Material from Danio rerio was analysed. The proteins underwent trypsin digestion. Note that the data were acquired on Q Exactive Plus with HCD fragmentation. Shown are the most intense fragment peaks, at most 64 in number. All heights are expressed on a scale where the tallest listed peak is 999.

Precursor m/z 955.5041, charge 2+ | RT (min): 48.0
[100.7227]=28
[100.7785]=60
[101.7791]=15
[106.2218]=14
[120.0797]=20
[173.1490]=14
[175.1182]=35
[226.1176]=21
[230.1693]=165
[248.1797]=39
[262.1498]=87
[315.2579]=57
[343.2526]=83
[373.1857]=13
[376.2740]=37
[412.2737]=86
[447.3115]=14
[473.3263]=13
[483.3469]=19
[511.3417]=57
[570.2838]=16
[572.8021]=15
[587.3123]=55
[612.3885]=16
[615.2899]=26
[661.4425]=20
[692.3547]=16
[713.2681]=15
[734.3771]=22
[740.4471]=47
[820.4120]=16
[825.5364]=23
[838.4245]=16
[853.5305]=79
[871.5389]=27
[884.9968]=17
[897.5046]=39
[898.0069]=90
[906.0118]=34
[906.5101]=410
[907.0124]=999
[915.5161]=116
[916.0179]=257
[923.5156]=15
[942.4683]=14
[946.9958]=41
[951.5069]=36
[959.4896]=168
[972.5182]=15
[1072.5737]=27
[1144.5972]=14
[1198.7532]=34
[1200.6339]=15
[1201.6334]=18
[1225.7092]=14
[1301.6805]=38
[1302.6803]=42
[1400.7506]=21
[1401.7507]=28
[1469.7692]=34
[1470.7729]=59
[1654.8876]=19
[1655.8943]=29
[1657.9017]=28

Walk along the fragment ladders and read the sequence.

The precursor m/z of 955.5041 at charge 2+ translates to a neutral mass of 1908.994 Da.

The y ions, taken from the C-terminus, build up from water plus a proton (19.018):
y1 175.1182: +156.1004 = R
y2 262.1498: +87.0316 = S
y? 587.3123: +325.1625 = an unread stretch
y? 734.3771: +147.0648 = F
y? 959.4896: +225.1125 = perhaps P + Q (order unknown)
y? 1072.5737: +113.0841 = L/I
y? 1200.6339: +128.0602 = Q
y? 1301.6805: +101.0466 = T
y? 1400.7506: +99.0701 = V
The last y ion falls 509.25 short of MH+, which corresponds to an unread stretch

b ladder, read from the N-terminal end, beginning with a proton (1.007):
b1 343.2526: +342.2453 = L/I with the terminal +229.16
b? 838.4245: +495.1719 = an unread stretch
b? 951.5069: +113.0824 = L/I

b 343.2526 plus y 1400.7506 differs from the neutral mass plus two protons by 167.00 = S(+79.97)

Partial sequence: (tmt)-LS(ph)VTQL[225.1125]F[325.1625]SR. L stands for leucine or isoleucine, which have the same mass.

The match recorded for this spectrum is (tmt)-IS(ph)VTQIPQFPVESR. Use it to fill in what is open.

225.1125 = PQ (calculated 225.111)
325.1625 = PVE (calculated 325.164)
Calculated mass 1908.991 Da; observed 1908.994 Da.

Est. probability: 0.99
Assignments: y1 (175.1182), y2 (262.1498), y5 (587.3123), y6 (734.3771), y8 (959.4896), y9 (1072.5737), y10 (1200.6339), y11 (1301.6805), y12 (1400.7506), b1 (343.2526), b5 (838.4245), b6 (951.5069), y3-H2O (373.1857), y5-NH3 (570.2838), y8-NH3 (942.4683), y13-H3PO4 (1469.7692), b2-H3PO4 (412.2737), b3-H3PO4 (511.3417), b4-H3PO4 (612.3885), b4-H2O (692.3547), b5-H3PO4 (740.4471), b5-H2O (820.4120), b6-H3PO4 (853.5305), b9-H3PO4 (1225.7092), a1 (315.2579), a6 (923.5156), precursor-H3PO4²⁺ (906.5101), imm F (120.0797), cleaved tag (230.1693), y10 isotope (1201.6334), y11 isotope (1302.6803), y12 isotope (1401.7507), y13-H3PO4 isotope (1470.7729)